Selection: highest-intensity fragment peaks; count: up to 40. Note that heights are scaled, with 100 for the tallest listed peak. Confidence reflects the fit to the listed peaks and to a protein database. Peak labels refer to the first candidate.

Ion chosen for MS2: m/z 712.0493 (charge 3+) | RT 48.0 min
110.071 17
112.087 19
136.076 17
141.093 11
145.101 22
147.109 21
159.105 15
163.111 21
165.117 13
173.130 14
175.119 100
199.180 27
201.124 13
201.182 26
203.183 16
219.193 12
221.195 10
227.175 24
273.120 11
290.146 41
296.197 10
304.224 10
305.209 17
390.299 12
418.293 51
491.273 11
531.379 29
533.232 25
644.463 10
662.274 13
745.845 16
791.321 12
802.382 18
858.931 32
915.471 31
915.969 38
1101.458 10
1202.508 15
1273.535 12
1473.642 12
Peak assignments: 112.087 (R-NH3 immonium), 173.130 (internal IS-CO), 175.119 (y1), 199.180 (internal LI-CO), 201.124 (internal IS), 227.175 (internal LI), 273.120 (y2-NH3), 290.146 (y2), 390.299 (a1), 418.293 (b1), 531.379 (b2), 533.232 (y5), 644.463 (b3), 662.274 (y6), 745.845 (y14 2+), 791.321 (y7), 802.382 (y15 2+), 858.931 (y16 2+), 1101.458 (y10-NH3), 1202.508 (y11-NH3), 1273.535 (y12-NH3), 1473.642 (y14-NH3)
Candidate sequences:
  (itraq8)-ILISLATGNREEGGEDR (prob. 99%)
Modified residues: an iTRAQ 8-plex tag on the N-terminus | Molecular formula: C82[13C]7H152N27[15N]O32 | Mass error: -3.4 ppm | Explained intensity: 62% | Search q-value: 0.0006 | Residues the ladder does not order: S4-R10, G13-E15

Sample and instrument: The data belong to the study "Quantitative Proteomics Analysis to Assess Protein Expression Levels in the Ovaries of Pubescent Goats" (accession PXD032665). Sample from Capra hircus. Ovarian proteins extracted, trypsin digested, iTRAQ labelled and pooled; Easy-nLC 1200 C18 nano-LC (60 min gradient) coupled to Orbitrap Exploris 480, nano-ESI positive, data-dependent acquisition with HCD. The enzyme used for digestion was trypsin.